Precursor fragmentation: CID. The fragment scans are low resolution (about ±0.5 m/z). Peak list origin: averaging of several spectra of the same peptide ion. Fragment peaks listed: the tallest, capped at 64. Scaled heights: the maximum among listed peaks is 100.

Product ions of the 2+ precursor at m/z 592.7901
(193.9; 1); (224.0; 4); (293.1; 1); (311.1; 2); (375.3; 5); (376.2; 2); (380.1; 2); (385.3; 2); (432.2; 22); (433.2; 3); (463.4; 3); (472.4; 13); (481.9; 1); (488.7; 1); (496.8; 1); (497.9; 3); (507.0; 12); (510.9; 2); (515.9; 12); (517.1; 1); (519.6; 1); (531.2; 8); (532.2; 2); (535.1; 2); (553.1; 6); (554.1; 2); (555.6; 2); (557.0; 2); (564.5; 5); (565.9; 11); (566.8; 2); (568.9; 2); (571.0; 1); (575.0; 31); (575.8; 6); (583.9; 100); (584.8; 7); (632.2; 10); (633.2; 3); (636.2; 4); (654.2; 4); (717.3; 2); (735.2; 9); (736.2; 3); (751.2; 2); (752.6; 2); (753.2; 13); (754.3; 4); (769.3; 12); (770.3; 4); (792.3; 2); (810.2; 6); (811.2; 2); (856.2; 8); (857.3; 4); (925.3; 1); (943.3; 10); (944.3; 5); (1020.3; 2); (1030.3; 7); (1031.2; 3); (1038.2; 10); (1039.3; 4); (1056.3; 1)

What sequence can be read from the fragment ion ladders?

Charge 2+ and m/z 592.7901 put the neutral mass of the precursor at 1183.566 Da.

From the C-terminus, the y series, with water plus one proton (19.018) as its origin:
y? 432.2: +413.2 = an open gap
y? 531.2: +99.0 = V
y? 632.2: +101.0 = T
y? 769.3: +137.1 = H
y? 856.2: +86.9 = S
y? 943.3: +87.1 = S
y? 1030.3: +87.0 = S
Going from the last y ion to the whole peptide (MH+): 154.3 = tentatively G + P, order unknown

We read the b series from the N-terminus, starting from a proton (1.007):
b? 553.1: +552.1 = an open gap
b? 654.2: +101.1 = T
b? 753.2: +99.0 = V
b? 810.2: +57.0 = G
b? 1038.2: +228.0 = tentatively D + L/I, or E + V, or M + P, or N + N, order unknown
From the last b ion up to MH+ less water: 128.4 = K/Q

That gives {154.3}SSSHTVG{228.0}(K/Q); these steps do not settle the rest.

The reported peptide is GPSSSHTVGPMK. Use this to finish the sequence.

GP weighs 154.074, for the gap of 154.3.
PM weighs 228.093, for the gap of 228.0.
The whole peptide comes to 1183.566 Da, against 1183.566 measured.

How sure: very high
Fragment matches: {"432.2": "y4", "531.2": "y5", "632.2": "y6", "769.3": "y7", "856.2": "y8", "943.3": "y9", "472.4": "y9++", "1030.3": "y10", "515.9": "y10++", "553.1": "b6", "654.2": "b7", "753.2": "b8", "810.2": "b9", "1038.2": "b11", "224.0": "b3-H2O", "535.1": "b6-H2O", "636.2": "b7-H2O", "735.2": "b8-H2O", "1020.3": "b11-H2O", "583.9": "prec-H2O++", "433.2": "y4 M+1", "532.2": "y5 M+1", "554.1": "b6 M+1", "633.2": "y6 M+1", "754.3": "b8 M+1", "770.3": "y7 M+1", "811.2": "b9 M+1", "857.3": "y8 M+1", "944.3": "y9 M+1", "1031.2": "y10 M+1", "1039.3": "b11 M+1"}